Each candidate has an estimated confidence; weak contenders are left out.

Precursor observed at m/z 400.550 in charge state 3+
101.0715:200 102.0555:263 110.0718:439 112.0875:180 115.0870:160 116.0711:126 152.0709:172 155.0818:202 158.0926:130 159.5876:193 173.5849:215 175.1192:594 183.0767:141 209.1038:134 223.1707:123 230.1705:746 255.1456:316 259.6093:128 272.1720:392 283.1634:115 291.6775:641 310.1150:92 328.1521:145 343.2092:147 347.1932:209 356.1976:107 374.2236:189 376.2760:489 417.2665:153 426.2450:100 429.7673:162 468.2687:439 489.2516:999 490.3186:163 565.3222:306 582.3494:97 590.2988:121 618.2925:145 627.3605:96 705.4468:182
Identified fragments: 175.1192 y1 +R; 272.1720 y2 +P; 582.3494 y5 +PGR; 291.6775 y5^2; 356.1976 y6^2 +E; 374.2236 b2 +[+229.1629]-SG; 489.2516 b3 +D; 618.2925 b4 +E; 158.0926 y1-NH3; 255.1456 y2-NH3; 468.2687 y4-NH3; 565.3222 y5-NH3; 283.1634 y5-NH3^2; 347.1932 y6-H2O^2; 590.2988 a4; 155.0818 int PG; 102.0555 immonium E; 112.0875 immonium R-NH3; 230.1705 tag ion
Candidate sequences:
1) [+229.1629]-SGDEPGRPR - 99%
Modified residues: a TMT 6/10/11-plex tag on the N-terminus | Formula: C46[13C]4H83N16[15N]O17 | Share of listed intensity explained: 62% | Backbone bonds with an ion: 5 of 8 | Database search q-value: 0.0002 | Taxon: Mus musculus | Precursor neutral mass: 1198.628 Da

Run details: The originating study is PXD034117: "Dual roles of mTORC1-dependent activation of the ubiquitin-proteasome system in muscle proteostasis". The specimen is from Mus musculus. Sample details: material: skeletal muscle. Cleavage enzyme: trypsin. Acquired on Q Exactive HF.